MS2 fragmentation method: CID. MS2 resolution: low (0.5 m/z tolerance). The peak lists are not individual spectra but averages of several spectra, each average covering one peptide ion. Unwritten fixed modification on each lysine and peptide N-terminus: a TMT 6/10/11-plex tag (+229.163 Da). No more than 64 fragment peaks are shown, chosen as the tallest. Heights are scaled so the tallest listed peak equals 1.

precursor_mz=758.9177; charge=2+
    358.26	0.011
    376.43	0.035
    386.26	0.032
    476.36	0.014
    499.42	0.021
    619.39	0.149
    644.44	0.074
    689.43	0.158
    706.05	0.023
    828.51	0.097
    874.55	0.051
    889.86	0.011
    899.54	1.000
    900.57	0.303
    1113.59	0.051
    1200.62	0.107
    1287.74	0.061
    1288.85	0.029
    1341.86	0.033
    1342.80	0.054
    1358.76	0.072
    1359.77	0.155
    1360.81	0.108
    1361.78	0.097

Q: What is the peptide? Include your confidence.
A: SSVDAALQQNVR
Confidence: 99%

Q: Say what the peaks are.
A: a2 at 376.43, b2-H2O at 386.26, y5 at 644.44, b5 at 689.43, y7 at 828.51, y8 at 899.54, y8 M+1 at 900.57, y10 at 1113.59, y11 at 1200.62, b11 at 1342.80

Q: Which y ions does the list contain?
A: y5, y7, y8, y10 and y11.